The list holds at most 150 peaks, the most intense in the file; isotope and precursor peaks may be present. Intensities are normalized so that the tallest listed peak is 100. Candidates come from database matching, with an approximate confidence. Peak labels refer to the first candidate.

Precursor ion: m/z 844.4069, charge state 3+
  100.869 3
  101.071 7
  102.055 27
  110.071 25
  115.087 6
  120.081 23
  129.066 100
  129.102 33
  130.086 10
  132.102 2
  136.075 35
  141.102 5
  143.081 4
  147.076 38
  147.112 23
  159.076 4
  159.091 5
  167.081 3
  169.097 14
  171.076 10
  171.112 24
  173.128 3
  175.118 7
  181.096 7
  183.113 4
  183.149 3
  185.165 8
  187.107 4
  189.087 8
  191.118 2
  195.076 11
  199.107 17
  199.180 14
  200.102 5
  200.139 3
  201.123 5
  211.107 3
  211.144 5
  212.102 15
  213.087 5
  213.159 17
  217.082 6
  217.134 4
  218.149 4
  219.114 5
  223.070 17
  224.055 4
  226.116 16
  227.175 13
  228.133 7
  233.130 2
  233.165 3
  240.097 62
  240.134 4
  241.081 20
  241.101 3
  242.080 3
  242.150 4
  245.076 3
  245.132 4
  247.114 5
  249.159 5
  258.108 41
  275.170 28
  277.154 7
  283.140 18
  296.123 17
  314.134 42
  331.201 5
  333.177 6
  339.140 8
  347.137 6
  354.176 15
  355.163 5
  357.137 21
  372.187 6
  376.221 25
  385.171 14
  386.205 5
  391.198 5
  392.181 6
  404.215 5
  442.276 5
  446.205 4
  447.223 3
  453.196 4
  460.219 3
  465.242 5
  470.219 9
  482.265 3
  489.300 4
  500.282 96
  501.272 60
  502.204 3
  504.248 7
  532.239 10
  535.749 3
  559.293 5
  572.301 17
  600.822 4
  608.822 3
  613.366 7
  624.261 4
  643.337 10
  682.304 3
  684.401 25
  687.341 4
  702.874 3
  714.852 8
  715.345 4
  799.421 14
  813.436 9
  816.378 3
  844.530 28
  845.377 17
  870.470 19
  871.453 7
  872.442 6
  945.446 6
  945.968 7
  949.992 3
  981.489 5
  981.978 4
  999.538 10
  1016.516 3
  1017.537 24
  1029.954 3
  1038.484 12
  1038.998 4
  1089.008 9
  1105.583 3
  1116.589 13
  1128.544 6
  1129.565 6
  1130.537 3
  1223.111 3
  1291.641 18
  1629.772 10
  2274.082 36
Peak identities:
147.112: y1 +K
218.149: y2 +A
275.170: y3 +G
500.282: y5 +PQ
613.366: y6 +L
684.401: y7 +A
799.421: y8 +D
999.538: y10 +SI
1291.641: y12 +YE
714.852: y13²⁺ +H
1629.772: y15 +SN
1038.484: y19²⁺
1089.008: y20²⁺ +T
2274.082: y21 +P
258.108: b2 +EQ
355.163: b3 +P
129.102: y1-H2O
130.086: y1-NH3
200.139: y2-H2O
201.123: y2-NH3
386.205: y4-NH3
1128.544: y21-H2O²⁺
240.097: b2-H2O
241.081: b2-NH3
624.261: b6-H2O
102.055: a1
283.140: int PQG
296.123: int PTD-H2O
314.134: int PTD
339.140: int SNH
354.176: int PQGA
385.171: int PTDA
447.223: int DAFI
502.204: int SNHY
532.239: int PTDAF
101.071: imm(Q)
110.071: imm(H)
120.081: imm(F)
136.075: imm(Y)
241.101: b2-H2O isotope
Putative peptide: EQPTDAFISNHYESIDALPQGAK [50%]; EQPTDAFISNHYESLDALPQGAK [50%]

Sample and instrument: Digested with trypsin. Analysis was carried out on Q Exactive. Where isotope peaks gave a fragment's charge, it was converted to its singly charged m/z.